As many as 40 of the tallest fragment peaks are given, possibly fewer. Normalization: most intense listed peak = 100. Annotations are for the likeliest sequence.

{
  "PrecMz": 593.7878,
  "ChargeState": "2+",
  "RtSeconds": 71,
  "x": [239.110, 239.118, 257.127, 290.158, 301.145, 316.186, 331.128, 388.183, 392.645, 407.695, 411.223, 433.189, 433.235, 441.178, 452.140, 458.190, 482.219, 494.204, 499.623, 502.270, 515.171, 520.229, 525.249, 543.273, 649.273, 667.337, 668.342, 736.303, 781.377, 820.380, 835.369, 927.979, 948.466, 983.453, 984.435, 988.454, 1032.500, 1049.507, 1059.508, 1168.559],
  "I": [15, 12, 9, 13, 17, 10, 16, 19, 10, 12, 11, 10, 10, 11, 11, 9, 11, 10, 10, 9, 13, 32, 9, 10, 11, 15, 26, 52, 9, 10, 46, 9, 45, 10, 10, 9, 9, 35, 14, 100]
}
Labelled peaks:
520.23 y5
649.27 y6 +E
736.30 y7 +S
835.37 y8 +V
948.47 y9 +I
1049.51 y10 +T
525.25 y10++
239.11 b2 +HT
667.34 b6
781.38 b7 +N
983.45 b9 +SD
301.15 y3-H2O
388.18 y4-H2O
1032.50 y10-NH3
Best match: HTIVSENSDGK (confidence 99%)
Chemical formula: C48H79N15O20 | Theoretical neutral mass: 1185.5626 Da | Error: -1.3 ppm | Matched intensity: 46% | Source protein: Serotransferrin (tfa, A0A8D0AFZ3) | Protein positions: 547-557 | Precursor neutral mass: 1185.561 Da

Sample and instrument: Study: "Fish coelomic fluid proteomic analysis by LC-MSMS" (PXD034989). Digestion: trypsin. Note that the instrument was timsTOF Pro.